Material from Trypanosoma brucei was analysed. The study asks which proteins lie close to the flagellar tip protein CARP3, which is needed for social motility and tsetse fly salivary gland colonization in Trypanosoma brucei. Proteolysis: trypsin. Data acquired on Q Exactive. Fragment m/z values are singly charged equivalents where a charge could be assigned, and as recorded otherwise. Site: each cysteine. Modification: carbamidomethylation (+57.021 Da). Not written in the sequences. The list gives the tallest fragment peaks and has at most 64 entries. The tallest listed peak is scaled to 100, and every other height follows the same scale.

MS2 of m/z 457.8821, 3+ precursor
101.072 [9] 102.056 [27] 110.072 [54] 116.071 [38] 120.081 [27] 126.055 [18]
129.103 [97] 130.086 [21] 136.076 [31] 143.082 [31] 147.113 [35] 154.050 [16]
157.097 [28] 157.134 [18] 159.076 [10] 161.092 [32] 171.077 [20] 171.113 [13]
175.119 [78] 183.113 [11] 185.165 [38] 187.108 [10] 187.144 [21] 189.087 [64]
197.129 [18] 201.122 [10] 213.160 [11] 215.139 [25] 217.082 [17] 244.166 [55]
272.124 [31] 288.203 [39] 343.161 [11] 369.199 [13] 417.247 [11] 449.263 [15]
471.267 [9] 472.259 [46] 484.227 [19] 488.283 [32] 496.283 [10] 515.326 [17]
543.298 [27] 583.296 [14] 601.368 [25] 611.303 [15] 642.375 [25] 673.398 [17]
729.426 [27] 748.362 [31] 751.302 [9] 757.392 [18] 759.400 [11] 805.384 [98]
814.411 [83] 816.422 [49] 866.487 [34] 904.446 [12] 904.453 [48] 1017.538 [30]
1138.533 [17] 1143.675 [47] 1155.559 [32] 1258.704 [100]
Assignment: SECEHQLAELR (0.99)
Modified residues: only the fixed ones | Theoretical neutral mass: 1370.6249 Da | Precursor error: -0.3 ppm | Explained intensity: 24% | Cleavages seen: 8 of 10 | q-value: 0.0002 | Protein match: ODAD1 central coiled coil region domain-containing protein (Tb07.10C21.340, Q582I1) | Residues: 252-262 | Protein's organism: Trypanosoma brucei | Measured neutral mass: 1370.624 Da
Fragment matches: 101.072 -> immonium Q; 102.056 -> immonium E; 110.072 -> immonium H; 175.119 -> y1; 189.087 -> a2; 217.082 -> b2; 288.203 -> y2; 417.247 -> y3; 488.283 -> y4; 601.368 -> y5; 729.426 -> y6; 866.487 -> y7; 1138.533 -> y9-NH3; 1155.559 -> y9